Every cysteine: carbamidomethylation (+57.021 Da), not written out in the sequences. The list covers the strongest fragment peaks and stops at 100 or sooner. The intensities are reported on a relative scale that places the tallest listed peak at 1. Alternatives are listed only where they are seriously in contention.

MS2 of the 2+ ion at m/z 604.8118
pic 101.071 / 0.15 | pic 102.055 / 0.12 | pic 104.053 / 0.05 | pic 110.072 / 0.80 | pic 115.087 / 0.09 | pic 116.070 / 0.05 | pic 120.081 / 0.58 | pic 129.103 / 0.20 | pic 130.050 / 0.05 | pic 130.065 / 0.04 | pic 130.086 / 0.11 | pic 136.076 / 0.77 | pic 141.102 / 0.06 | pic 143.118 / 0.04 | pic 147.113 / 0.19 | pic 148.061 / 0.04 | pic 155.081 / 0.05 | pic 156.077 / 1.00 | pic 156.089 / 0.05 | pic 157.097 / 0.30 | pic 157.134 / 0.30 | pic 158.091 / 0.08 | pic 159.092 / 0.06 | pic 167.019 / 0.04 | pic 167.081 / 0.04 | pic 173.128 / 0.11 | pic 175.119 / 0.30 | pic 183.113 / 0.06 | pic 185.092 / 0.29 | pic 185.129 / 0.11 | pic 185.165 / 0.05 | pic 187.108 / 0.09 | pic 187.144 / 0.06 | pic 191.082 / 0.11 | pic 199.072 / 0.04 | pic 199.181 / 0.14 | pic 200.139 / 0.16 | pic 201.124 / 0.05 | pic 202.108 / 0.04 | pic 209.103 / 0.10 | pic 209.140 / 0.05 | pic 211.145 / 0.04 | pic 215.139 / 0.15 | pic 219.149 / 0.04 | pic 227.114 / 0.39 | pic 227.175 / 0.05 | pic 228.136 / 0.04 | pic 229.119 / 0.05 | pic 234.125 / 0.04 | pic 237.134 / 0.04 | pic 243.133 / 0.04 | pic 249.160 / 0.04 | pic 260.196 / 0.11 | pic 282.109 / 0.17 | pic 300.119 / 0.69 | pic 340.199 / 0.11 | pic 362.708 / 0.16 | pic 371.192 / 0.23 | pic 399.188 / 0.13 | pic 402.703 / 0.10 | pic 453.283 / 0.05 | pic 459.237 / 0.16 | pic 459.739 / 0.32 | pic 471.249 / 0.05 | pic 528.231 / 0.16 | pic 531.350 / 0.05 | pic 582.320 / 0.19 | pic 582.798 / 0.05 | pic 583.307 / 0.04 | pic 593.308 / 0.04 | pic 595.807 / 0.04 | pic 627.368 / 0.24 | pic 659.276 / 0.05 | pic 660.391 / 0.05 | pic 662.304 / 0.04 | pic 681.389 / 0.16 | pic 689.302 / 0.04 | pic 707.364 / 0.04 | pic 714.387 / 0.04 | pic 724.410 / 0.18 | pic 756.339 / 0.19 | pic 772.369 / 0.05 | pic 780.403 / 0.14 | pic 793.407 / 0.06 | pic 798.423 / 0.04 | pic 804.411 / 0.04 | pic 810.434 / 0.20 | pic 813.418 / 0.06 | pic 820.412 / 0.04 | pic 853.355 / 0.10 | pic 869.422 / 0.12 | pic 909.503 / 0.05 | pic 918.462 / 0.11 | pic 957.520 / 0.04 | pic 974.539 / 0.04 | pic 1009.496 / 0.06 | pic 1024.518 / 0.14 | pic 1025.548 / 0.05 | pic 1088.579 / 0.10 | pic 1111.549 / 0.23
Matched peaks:
| m/z | ion |
|---|---|
| 102.055 | imm(E) |
| 110.072 | imm(H) |
| 156.077 | y1 |
| 157.097 | a2 |
| 157.134 | internal LA-CO |
| 167.081 | b2-H2O |
| 185.092 | b2 |
| 185.129 | internal LA |
| 199.181 | internal LL-CO |
| 201.124 | internal VE-CO |
| 209.103 | y2-H2O |
| 215.139 | internal EL-CO |
| 227.114 | y2 |
| 227.175 | internal LL |
| 229.119 | internal VE |
| 243.133 | internal EL |
| 282.109 | b3-H2O |
| 300.119 | b3 |
| 340.199 | y3 |
| 371.192 | a4 |
| 399.188 | b4 |
| 453.283 | y4 |
| 528.231 | b5 |
| 582.320 | y5 |
| 595.807 | precursor-H2O++ |
| 681.389 | y6 |
| 756.339 | b7 |
| 810.434 | y7 |
| 869.422 | b8 |
| 909.503 | y8 |
| 1024.518 | y9 |
| 1111.549 | y10 |
Sequence: PSDVEVELLAH, almost certain
Formula: C53H85N13O19 | Calculated monoisotopic mass: 1207.6085 Da | Protein's organism: Homo sapiens | Measured neutral mass: 1207.609 Da | Order not fixed by the main ion series: none

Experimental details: Sample from Homo sapiens. Conditions of this sample: method: Q Exactive, LC-MS/MS. MS/MS fragmentation: HCD.